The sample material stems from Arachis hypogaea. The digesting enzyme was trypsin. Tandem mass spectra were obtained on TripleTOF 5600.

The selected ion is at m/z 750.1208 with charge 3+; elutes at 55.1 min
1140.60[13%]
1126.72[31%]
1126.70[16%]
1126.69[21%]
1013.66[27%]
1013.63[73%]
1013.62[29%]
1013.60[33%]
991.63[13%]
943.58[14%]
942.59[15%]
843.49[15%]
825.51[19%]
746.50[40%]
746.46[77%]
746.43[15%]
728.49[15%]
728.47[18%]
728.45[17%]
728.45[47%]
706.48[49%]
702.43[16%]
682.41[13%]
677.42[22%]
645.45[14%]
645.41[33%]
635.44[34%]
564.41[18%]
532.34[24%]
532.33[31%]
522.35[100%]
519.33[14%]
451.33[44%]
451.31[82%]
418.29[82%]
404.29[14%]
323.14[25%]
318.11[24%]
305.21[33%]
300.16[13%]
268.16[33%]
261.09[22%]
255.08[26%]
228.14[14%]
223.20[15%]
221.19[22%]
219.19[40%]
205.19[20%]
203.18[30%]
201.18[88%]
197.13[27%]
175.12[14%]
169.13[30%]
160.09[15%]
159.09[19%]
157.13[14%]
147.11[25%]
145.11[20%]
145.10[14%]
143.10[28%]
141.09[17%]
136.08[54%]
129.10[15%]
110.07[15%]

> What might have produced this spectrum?
[+304.2054]-INLTPVALMEGVALAK[+304.2054] - 0.99

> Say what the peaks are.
{"y(1) +K[+304.2054]": 451.31, "y(2) +A": 522.35, "y(3) +L": 635.44, "y(4) +A": 706.48, "b(2) +[+304.2054]-IN": 532.34, "b(3) +L": 645.41, "b(4) +T": 746.46, "b(6) +PV": 942.59, "b(7) +A": 1013.63, "b(8) +L": 1126.72, "b(4)-H2O": 728.45, "b(5)-H2O": 825.51, "int MEG": 318.11, "intact tag": 305.21}